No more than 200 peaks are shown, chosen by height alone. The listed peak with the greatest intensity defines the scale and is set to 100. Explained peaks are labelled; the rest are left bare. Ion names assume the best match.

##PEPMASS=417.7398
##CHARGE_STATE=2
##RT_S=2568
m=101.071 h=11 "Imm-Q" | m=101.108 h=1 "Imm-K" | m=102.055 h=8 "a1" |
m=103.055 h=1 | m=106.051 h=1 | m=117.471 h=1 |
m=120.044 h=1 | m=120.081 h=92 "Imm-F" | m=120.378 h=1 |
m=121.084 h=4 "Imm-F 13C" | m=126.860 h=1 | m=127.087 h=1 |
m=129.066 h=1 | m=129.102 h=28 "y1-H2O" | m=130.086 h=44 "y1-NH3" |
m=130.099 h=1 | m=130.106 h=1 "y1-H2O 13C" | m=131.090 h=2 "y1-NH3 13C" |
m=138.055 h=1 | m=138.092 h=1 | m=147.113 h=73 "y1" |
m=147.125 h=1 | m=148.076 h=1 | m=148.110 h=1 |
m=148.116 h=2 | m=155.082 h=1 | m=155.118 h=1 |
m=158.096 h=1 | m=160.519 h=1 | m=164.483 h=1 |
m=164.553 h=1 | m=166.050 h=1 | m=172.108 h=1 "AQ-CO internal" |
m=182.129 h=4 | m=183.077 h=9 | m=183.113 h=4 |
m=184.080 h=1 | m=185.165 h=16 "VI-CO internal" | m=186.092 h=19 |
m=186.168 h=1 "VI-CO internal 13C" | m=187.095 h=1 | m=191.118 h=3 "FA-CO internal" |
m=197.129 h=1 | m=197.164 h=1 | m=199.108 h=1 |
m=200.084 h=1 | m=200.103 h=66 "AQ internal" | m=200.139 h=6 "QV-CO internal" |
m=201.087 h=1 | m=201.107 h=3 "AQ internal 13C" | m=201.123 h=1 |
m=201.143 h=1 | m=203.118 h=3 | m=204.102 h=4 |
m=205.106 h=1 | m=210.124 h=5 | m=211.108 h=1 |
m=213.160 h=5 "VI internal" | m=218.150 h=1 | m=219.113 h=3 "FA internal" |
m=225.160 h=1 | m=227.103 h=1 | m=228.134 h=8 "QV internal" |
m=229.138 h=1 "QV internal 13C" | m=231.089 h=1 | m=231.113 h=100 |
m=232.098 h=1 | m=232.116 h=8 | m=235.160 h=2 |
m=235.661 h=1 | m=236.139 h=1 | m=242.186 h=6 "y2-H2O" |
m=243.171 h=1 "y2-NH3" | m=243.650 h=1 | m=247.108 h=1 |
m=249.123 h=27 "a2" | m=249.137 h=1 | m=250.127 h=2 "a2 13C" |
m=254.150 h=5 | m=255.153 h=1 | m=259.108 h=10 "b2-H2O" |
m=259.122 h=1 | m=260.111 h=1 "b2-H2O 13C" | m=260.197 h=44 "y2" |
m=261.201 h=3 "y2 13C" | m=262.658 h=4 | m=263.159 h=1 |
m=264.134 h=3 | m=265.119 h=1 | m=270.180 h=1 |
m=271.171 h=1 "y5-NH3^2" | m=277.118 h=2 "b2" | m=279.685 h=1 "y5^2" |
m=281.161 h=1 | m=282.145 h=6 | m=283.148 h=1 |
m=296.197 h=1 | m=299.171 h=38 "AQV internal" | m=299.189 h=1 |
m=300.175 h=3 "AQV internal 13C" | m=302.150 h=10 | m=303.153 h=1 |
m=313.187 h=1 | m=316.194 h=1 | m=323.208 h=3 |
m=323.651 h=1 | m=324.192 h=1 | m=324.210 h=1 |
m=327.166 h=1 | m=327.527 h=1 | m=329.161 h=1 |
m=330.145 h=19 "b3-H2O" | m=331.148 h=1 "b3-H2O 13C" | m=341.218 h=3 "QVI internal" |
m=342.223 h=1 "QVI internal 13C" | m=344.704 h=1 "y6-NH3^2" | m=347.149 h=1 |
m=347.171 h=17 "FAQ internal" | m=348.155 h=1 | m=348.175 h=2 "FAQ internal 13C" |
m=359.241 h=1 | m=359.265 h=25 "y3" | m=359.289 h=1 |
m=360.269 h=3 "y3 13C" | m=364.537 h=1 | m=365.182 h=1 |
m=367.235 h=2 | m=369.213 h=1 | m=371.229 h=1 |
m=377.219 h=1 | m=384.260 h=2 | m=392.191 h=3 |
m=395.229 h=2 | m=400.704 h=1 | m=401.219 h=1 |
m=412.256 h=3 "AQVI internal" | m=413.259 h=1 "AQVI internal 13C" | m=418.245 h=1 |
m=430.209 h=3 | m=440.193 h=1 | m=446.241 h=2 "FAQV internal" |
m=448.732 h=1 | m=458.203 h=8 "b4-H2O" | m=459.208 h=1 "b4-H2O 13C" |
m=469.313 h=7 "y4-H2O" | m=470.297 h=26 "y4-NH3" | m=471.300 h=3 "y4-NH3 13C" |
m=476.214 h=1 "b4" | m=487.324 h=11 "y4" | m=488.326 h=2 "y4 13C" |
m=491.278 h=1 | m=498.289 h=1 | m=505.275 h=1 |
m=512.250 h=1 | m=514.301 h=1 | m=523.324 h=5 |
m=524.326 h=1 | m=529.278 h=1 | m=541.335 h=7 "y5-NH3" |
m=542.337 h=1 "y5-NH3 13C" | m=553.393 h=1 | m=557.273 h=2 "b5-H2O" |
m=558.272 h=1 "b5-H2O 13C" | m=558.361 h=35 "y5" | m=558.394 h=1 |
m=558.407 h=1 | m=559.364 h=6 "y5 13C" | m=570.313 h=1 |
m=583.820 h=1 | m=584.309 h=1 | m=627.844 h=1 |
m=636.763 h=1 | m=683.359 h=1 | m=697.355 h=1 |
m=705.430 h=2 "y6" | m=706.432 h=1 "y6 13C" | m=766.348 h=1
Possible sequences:
  EFAQVIK - confident, 99%
Bond coverage: 6 of 6; Protein's organism: Mus musculus; Order not shown by the fragments: none

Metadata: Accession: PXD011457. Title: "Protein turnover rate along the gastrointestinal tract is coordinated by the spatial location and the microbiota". The biological material was derived from Mus musculus. Sample conditions: fraction: SAX fraction pH 11. Digestion protease: trypsin. Fragmented using HCD.